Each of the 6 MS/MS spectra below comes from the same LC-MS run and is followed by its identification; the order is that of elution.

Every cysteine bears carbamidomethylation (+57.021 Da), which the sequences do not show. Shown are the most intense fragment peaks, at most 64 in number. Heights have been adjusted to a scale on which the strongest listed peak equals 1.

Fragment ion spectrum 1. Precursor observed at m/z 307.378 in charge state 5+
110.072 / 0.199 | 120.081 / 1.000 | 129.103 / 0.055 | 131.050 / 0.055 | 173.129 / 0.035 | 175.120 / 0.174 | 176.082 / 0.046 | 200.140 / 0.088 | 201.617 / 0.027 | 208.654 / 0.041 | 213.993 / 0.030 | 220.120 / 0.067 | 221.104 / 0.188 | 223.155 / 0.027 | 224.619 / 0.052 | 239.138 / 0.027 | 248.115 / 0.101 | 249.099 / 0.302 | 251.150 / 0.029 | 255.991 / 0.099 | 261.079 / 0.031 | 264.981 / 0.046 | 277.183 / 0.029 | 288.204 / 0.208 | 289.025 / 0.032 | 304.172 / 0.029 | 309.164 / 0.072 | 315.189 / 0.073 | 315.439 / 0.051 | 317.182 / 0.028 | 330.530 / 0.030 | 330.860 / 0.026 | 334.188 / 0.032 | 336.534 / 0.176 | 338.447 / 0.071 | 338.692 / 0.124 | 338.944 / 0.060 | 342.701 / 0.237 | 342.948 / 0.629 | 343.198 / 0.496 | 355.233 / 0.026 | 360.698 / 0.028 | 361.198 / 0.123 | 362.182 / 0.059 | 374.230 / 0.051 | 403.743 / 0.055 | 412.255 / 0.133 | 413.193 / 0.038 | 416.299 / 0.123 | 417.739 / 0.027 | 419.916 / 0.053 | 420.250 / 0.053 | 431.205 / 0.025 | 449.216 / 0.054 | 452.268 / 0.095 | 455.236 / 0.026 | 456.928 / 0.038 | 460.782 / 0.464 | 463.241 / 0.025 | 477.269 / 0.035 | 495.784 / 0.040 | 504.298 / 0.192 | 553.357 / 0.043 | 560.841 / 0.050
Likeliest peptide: FQHLSPNRHKIR
Match confidence: 99%
Explained peaks:
m/z 110.07: Imm-H
m/z 120.08: Imm-F
m/z 175.12: y1
m/z 200.14: y3-NH3 2+
m/z 208.65: y3 2+
m/z 223.16: internal HL-CO
m/z 251.15: internal HL
m/z 277.18: y4 2+
m/z 288.20: y2
m/z 336.53: y8 3+
m/z 355.23: y5 2+
m/z 374.23: y9 3+
m/z 403.74: y6-NH3 2+
m/z 412.26: y6 2+
m/z 413.19: b3
m/z 416.30: y3
m/z 419.92: y10 3+
m/z 420.25: y10 3+ isotope
m/z 452.27: y7-NH3 2+
m/z 455.24: internal SPNR
m/z 460.78: y7 2+
m/z 495.78: y8-NH3 2+
m/z 504.30: y8 2+
m/z 553.36: y4
m/z 560.84: y9 2+

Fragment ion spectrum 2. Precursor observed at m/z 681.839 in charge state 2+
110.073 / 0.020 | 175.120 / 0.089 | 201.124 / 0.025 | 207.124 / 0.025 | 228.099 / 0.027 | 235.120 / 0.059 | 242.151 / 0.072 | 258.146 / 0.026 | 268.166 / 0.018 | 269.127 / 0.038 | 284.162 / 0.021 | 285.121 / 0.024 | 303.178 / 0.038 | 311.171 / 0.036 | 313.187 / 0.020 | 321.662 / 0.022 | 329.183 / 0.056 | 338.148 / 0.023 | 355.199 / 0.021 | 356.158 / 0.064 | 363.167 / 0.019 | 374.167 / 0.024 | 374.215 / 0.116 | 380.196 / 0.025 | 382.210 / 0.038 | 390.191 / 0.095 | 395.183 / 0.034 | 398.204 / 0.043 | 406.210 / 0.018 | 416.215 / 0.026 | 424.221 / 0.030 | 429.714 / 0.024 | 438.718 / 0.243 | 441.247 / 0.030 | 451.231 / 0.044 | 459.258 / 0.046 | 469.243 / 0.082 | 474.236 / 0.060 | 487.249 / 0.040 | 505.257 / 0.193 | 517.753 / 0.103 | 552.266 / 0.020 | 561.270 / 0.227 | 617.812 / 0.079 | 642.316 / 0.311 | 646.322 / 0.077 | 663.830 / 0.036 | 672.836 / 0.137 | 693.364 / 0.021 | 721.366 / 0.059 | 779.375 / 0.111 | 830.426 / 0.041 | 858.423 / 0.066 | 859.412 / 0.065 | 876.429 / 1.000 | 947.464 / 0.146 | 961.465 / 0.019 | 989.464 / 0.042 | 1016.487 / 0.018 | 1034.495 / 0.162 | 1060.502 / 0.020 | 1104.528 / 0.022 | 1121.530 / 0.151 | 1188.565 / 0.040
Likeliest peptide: AGLSSAPHHMAQR
Match confidence: 99%
Explained peaks:
m/z 110.07: Imm-H
m/z 175.12: y1
m/z 201.12: internal LS
m/z 207.12: internal PH-CO
m/z 235.12: internal PH
m/z 242.15: b3
m/z 258.15: internal GLS
m/z 303.18: y2
m/z 311.17: b4-H2O
m/z 329.18: b4
m/z 374.22: y3
m/z 390.19: y6 2+
m/z 398.20: b5-H2O
m/z 416.22: b5
m/z 429.71: b9 2+
m/z 438.72: y7 2+
m/z 459.26: a6
m/z 469.24: b6-H2O
m/z 474.24: y8 2+
m/z 487.25: b6
m/z 505.26: y4
m/z 517.75: y9 2+
m/z 552.27: y10-H2O 2+
m/z 561.27: y10 2+
m/z 617.81: y11 2+
m/z 642.32: y5
m/z 646.32: y12 2+
m/z 672.84: parent-H2O 2+
m/z 721.37: b8
m/z 779.38: y6
m/z 830.43: a9
m/z 858.42: b9
m/z 876.43: y7
m/z 947.46: y8
m/z 961.47: a10
m/z 989.46: b10
m/z 1016.49: y9-H2O
m/z 1034.50: y9
m/z 1060.50: b11
m/z 1121.53: y10
m/z 1188.57: b12

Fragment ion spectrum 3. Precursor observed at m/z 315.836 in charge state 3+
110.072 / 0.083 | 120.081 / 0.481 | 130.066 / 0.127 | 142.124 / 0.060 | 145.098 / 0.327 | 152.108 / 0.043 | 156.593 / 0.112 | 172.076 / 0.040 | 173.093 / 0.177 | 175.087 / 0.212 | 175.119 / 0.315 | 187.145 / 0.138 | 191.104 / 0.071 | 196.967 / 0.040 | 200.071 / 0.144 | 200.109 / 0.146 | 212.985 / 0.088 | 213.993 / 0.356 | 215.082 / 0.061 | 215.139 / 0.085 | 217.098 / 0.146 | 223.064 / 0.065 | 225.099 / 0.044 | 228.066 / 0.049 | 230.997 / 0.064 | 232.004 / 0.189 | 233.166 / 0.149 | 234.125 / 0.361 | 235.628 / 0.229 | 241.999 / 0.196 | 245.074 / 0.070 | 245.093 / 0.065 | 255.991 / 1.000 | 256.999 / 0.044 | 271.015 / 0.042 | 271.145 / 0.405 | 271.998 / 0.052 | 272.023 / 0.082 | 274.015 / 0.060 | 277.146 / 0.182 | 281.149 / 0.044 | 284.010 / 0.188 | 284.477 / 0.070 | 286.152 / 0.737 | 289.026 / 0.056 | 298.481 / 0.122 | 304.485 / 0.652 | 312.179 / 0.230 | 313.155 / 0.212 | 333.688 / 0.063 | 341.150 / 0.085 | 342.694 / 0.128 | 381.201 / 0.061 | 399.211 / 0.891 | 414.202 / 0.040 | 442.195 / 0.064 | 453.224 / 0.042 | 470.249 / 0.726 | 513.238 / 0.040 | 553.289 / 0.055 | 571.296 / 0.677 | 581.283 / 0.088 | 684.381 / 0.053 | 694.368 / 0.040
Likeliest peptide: NFLTASHR
Match confidence: 99%
Explained peaks:
m/z 110.07: Imm-H
m/z 120.08: Imm-F
m/z 145.10: internal TA-CO
m/z 156.59: y2 2+
m/z 173.09: internal TA
m/z 175.12: y1
m/z 187.15: internal LT-CO
m/z 191.10: y3-H2O 2+
m/z 200.11: y3 2+
m/z 215.14: internal LT
m/z 225.10: internal SH
m/z 234.13: a2
m/z 235.63: y4 2+
m/z 245.09: b2-NH3
m/z 277.15: y5-H2O 2+
m/z 286.15: y5 2+
m/z 312.18: y2
m/z 333.69: y6-H2O 2+
m/z 342.69: y6 2+
m/z 381.20: y3-H2O
m/z 399.21: y3
m/z 453.22: y4-NH3
m/z 470.25: y4
m/z 553.29: y5-H2O
m/z 571.30: y5
m/z 684.38: y6

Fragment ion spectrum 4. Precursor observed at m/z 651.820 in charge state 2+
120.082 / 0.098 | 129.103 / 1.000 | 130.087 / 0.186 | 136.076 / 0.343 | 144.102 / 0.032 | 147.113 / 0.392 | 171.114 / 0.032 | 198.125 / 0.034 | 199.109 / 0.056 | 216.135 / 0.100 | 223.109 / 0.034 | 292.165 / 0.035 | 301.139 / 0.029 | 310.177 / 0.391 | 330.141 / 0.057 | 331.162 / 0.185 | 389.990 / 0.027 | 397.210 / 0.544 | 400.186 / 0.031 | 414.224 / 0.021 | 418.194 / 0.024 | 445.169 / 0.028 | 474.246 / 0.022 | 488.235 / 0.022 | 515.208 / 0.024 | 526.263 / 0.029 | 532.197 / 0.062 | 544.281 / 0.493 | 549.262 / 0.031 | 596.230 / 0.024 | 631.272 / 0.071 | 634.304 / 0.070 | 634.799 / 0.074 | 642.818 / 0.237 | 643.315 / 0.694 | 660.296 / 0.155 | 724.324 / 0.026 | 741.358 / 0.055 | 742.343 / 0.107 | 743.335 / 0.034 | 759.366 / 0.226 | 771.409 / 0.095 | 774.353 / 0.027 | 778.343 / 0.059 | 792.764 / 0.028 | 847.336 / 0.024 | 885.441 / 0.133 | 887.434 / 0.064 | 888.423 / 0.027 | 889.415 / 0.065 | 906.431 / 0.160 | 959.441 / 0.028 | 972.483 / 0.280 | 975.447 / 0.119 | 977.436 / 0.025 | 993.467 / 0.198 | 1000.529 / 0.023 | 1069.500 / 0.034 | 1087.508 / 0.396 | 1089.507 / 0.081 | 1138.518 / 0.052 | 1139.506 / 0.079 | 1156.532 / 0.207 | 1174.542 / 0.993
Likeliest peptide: KSDSNQVFSYK
Match confidence: 99%
Explained peaks:
m/z 120.08: Imm-F
m/z 129.10: y1-H2O
m/z 130.09: y1-NH3
m/z 136.08: Imm-Y
m/z 147.11: y1
m/z 198.13: b2-H2O
m/z 199.11: b2-NH3
m/z 216.14: b2
m/z 292.17: y2-H2O
m/z 310.18: y2
m/z 330.14: internal SNQ
m/z 331.16: b3
m/z 397.21: y3
m/z 400.19: b4-H2O
m/z 418.19: b4
m/z 445.17: internal DSNQ
m/z 488.24: b9-H2O 2+
m/z 515.21: b5-NH3
m/z 526.26: y4-H2O
m/z 544.28: y4
m/z 642.82: parent-H2O 2+
m/z 643.32: parent-NH3 2+
m/z 660.30: b6
m/z 741.36: b7-H2O
m/z 742.34: b7-NH3
m/z 759.37: b7
m/z 771.41: y6
m/z 885.44: y7
m/z 888.42: b8-H2O
m/z 889.42: b8-NH3
m/z 906.43: b8
m/z 972.48: y8
m/z 975.45: b9-H2O
m/z 993.47: b9
m/z 1069.50: y9-H2O
m/z 1087.51: y9
m/z 1138.52: b10-H2O
m/z 1139.51: b10-NH3
m/z 1156.53: b10
m/z 1174.54: y10

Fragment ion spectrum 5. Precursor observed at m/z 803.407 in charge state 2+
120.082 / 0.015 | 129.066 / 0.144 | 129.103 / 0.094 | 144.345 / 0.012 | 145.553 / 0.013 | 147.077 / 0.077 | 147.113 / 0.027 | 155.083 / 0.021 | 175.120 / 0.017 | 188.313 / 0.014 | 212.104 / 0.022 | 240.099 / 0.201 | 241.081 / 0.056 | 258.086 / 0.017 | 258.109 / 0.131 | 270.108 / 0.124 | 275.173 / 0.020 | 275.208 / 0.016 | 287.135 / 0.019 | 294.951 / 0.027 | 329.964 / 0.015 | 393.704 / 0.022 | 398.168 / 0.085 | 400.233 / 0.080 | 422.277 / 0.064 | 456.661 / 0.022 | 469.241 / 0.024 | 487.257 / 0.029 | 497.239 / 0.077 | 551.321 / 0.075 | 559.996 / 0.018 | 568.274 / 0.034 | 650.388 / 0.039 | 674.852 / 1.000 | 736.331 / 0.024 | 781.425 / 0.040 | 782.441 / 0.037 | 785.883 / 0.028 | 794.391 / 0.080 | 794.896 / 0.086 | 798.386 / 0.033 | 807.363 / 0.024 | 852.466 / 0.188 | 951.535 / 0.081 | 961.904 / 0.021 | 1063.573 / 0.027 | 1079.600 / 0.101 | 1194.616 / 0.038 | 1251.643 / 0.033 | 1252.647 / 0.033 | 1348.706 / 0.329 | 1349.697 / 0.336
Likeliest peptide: EQPGDQVAMVEFKK
Match confidence: 90%
Explained peaks:
m/z 120.08: Imm-F
m/z 129.10: y1-H2O
m/z 147.11: y1
m/z 155.08: internal PG
m/z 240.10: b2-H2O
m/z 241.08: b2-NH3
m/z 258.11: b2
m/z 270.11: internal PGD
m/z 275.21: y2
m/z 398.17: internal QPGD
m/z 422.28: y3
m/z 497.24: internal PGDQV
m/z 551.32: y4
m/z 568.27: internal PGDQVA
m/z 650.39: y5
m/z 674.85: y12 2+
m/z 736.33: b7-H2O
m/z 781.43: y6
m/z 794.39: parent-H2O 2+
m/z 794.90: parent-NH3 2+
m/z 807.36: b8-H2O
m/z 852.47: y7
m/z 951.54: y8
m/z 1079.60: y9
m/z 1194.62: y10
m/z 1251.64: y11
m/z 1252.65: y11 isotope
m/z 1348.71: y12

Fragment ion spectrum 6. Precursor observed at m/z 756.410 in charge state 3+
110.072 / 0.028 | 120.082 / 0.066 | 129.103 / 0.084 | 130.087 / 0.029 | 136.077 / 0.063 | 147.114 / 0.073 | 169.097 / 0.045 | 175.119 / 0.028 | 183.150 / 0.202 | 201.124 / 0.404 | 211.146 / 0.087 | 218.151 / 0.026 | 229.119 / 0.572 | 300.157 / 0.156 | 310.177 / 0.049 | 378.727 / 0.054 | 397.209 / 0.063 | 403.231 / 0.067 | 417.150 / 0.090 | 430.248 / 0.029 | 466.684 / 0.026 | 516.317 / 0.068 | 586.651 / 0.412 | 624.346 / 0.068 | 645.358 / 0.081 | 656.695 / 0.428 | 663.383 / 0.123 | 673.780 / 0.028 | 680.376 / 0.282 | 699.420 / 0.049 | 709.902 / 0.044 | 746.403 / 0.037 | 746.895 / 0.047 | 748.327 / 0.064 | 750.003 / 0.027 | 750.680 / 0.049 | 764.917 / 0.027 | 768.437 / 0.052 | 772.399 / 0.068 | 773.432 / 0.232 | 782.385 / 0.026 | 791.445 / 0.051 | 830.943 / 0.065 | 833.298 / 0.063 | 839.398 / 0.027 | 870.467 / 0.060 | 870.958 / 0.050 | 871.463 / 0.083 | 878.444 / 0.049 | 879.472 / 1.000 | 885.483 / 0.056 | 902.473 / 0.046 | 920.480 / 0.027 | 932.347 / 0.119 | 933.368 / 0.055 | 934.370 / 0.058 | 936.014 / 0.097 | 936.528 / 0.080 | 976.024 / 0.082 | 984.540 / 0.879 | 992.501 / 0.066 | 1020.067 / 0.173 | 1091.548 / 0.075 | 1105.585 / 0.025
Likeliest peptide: N(deam)LAPLPDQKFLSGEPLRTNR
Match confidence: 99%
Explained peaks:
m/z 120.08: Imm-F
m/z 169.10: internal AP
m/z 175.12: y1
m/z 183.15: internal PL-CO
m/z 201.12: a2
m/z 211.15: internal PL
m/z 229.12: b2
m/z 300.16: b3
m/z 378.73: y6 2+
m/z 397.21: b4
m/z 645.36: y11 2+
m/z 656.70: y17 3+
m/z 680.38: y18 3+
m/z 764.92: y13-NH3 2+
m/z 773.43: y13 2+
m/z 830.94: y14 2+
m/z 870.47: y15-H2O 2+
m/z 870.96: y15-NH3 2+
m/z 871.46: y15-NH3 2+ isotope
m/z 879.47: y15 2+
m/z 936.01: y16 2+
m/z 976.02: y17-NH3 2+
m/z 984.54: y17 2+
m/z 1020.07: y18 2+

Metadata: The sample derives from Homo sapiens. The experiment used HCD for fragmentation.